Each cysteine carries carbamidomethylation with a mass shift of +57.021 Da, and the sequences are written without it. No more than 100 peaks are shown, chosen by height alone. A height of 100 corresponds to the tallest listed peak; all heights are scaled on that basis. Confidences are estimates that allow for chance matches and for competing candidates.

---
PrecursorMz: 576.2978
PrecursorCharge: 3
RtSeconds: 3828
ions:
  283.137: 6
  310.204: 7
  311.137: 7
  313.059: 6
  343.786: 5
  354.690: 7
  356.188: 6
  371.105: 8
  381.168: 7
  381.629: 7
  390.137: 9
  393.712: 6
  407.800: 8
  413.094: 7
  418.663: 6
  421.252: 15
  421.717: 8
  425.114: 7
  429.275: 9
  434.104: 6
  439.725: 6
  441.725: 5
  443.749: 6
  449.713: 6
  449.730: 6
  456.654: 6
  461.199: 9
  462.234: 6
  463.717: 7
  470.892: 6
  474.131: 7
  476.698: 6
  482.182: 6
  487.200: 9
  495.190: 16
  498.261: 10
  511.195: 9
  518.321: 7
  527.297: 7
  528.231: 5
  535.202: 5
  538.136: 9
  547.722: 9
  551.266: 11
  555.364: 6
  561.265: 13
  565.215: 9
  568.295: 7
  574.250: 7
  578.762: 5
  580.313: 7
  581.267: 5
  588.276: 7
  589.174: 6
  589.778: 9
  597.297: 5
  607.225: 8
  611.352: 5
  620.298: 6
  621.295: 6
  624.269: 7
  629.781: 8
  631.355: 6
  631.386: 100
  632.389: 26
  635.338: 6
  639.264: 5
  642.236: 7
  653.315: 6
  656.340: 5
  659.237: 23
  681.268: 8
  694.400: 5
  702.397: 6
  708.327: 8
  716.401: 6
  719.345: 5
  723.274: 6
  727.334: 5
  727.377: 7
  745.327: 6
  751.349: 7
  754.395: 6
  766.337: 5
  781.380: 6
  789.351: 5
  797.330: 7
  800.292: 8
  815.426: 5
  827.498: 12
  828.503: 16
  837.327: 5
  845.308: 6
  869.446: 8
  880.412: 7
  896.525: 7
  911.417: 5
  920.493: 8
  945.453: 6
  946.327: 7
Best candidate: no confident match

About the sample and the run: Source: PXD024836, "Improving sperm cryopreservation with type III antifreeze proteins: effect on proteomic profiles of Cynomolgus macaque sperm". Sample conditions: organism: Macaca fascicularis; material: sperm. The protein sample was treated with trypsin for digestion. MS used: timsTOF Pro.